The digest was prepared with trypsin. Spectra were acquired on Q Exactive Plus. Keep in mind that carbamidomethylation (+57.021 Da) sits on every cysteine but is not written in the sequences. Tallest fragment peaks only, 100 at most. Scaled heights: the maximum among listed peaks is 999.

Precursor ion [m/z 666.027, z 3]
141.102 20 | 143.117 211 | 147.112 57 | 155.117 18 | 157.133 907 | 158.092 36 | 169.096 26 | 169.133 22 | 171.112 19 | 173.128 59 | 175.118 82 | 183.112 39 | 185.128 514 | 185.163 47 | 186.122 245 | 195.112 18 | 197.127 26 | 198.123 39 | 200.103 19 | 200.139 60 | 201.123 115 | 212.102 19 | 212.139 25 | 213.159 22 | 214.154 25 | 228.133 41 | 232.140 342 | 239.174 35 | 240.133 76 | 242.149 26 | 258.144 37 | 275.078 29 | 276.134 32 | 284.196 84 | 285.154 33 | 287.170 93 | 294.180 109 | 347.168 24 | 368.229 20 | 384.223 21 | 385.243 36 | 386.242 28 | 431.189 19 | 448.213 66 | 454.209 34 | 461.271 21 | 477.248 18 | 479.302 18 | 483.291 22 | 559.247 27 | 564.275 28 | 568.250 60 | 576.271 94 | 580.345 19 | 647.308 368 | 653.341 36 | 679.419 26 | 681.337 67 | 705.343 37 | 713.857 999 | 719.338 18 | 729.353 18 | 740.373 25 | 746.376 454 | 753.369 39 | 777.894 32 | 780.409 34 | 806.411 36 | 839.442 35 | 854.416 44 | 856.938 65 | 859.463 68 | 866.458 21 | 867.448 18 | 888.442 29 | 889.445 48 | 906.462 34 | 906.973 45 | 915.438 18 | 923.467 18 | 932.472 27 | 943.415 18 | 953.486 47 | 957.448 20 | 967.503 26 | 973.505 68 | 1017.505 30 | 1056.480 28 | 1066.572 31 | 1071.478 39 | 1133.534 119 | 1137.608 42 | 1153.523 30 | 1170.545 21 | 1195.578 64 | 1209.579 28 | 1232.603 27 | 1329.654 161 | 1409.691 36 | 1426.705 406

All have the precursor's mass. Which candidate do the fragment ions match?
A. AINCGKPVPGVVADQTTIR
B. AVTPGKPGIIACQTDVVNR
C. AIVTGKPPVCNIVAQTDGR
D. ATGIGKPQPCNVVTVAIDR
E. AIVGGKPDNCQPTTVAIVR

C, peptide AIVTGKPPVCNIVAQTDGR.

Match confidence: almost certain, 99%
Fragment ions: [(143.117, "internal VA-CO"), (157.133, "a2"), (158.092, "y1-NH3"), (169.133, "internal PV-CO"), (171.112, "internal VA"), (173.128, "internal VT-CO"), (175.118, "y1"), (183.112, "internal VT-H2O"), (185.128, "b2"), (185.163, "internal IV-CO"), (186.122, "internal GK"), (195.112, "internal PP"), (197.127, "internal PV"), (200.103, "internal AQ"), (200.139, "internal NI-CO"), (201.123, "internal VT"), (213.159, "internal IV"), (228.133, "internal NI"), (232.140, "y2"), (240.133, "internal VTG-H2O"), (258.144, "internal VTG"), (275.078, "internal CN"), (284.196, "b3"), (287.170, "internal TGK"), (294.180, "internal PPV"), (347.168, "y3"), (384.223, "internal TGKP"), (385.243, "b4"), (431.189, "y4-NH3"), (448.213, "y4"), (454.209, "internal PPVC"), (559.247, "y5-NH3"), (568.250, "internal PPVCN"), (576.271, "y5"), (647.308, "y6"), (681.337, "internal PPVCNI"), (705.343, "y13-NH3(2+)"), (713.857, "y13(2+)"), (729.353, "y7-NH3"), (746.376, "y7"), (806.411, "y15(2+)"), (856.938, "y16(2+)"), (859.463, "y8"), (973.505, "y9"), (1133.534, "y10"), (1137.608, "b11"), (1232.603, "y11"), (1329.654, "y12"), (1409.691, "y13-NH3"), (1426.705, "y13")]